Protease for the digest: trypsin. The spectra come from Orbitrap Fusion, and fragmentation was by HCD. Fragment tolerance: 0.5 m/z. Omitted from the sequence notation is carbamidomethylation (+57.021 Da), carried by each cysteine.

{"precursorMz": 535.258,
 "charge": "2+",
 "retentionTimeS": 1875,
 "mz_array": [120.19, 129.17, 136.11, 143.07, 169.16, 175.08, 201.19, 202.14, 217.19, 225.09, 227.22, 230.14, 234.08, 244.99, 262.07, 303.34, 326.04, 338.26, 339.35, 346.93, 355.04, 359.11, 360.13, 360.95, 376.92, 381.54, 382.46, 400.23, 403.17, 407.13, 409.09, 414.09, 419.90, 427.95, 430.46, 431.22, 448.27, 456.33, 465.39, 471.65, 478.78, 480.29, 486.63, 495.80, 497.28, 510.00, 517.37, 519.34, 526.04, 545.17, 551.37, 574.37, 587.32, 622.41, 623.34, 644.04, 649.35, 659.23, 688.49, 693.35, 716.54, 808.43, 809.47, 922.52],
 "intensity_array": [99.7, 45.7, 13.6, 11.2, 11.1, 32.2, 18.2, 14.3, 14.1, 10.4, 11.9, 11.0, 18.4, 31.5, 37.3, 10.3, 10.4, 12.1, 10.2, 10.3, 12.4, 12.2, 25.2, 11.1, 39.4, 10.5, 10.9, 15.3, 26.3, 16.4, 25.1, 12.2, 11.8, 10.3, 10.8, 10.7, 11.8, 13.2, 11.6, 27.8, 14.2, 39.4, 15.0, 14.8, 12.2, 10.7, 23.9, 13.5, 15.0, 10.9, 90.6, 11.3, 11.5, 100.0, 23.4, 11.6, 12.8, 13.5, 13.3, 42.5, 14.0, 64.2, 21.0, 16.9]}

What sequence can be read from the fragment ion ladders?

The precursor is at m/z 535.258, its charge is 2+, and its neutral mass is 1068.501 Da.

y ladder as read from the C-terminus, with water plus a proton (19.018) as the base:
y1 175.08: +156.06 = R
y2 338.26: +163.18 = Y
y3 409.09: +70.83 = A
y4 480.29: +71.20 = A
y5 551.37: +71.08 = A
y6 622.41: +71.04 = A
y7 693.35: +70.94 = A
y8 808.43: +115.08 = D
y9 922.52: +114.09 = N
Gap between the last y ion and the whole peptide (MH+): 146.99 = F

b ladder, starting at 1.007 for a proton, read from the N-terminus:
b2 262.07: +261.06 = a gap that may be C(+57.02) + T, or F + N, or M(+15.99) + N (this step gives no order)
b3 376.92: +114.85 = D
b4 448.27: +71.35 = A
b5 519.34: +71.07 = A

For the matched peptide, FNDAAAAAYR, the calculated mass is 1068.499 Da.

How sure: high
Annotation: {"175.08": "y1", "338.26": "y2", "409.09": "y3", "480.29": "y4", "551.37": "y5", "622.41": "y6", "693.35": "y7", "808.43": "y8", "922.52": "y9", "262.07": "b2", "376.92": "b3", "448.27": "b4", "519.34": "b5", "244.99": "b2-NH3", "359.11": "b3-H2O", "360.13": "b3-NH3", "234.08": "a2", "136.11": "immonium Y", "623.34": "y6 isotope", "809.47": "y8 isotope"}